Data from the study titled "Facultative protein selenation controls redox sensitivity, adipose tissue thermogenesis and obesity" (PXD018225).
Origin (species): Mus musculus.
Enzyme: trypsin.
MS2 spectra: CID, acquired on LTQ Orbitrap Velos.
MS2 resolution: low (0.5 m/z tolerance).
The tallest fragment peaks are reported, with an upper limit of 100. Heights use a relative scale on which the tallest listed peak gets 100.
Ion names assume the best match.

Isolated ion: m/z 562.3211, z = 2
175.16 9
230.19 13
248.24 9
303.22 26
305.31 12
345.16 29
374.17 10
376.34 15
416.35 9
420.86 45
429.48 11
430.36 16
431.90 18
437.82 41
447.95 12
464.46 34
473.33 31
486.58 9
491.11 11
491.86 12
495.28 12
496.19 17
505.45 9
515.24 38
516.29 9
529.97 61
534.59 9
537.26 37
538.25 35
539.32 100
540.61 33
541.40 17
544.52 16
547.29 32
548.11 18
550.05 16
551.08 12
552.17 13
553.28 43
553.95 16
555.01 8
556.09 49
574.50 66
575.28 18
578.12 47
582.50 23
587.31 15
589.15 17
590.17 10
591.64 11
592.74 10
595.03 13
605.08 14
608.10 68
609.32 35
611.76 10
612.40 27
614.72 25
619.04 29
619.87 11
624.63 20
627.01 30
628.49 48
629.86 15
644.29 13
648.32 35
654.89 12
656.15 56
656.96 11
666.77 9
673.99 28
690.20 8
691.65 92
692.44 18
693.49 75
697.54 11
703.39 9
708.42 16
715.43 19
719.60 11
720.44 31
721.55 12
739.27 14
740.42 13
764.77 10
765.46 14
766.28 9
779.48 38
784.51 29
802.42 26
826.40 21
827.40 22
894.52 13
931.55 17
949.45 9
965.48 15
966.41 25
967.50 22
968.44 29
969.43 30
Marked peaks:
mz,ion
175.16,y1 +R
496.19,y4 +SSF
609.32,y5 +L
708.42,y6 +V
779.48,y7 +A
345.16,b1 +[TMT6plex]-D
416.35,b2 +A
515.24,b3 +V
628.49,b4 +L
715.43,b5 +S
802.42,b6 +S
949.45,b7 +F
784.51,b6-H2O
931.55,b7-H2O
553.28,prec-H2O(2+)
516.29,b3 M+1
Best hit: [TMT6plex]-DAVLSSFR (99%)
Modifications: a TMT 6/10/11-plex tag on the N-terminus
Molecular formula: C47[13C]4H83N12[15N]O15
Calculated monoisotopic mass: 1122.6236 Da
Bond coverage: 7 of 7
Stretches of unproven order: none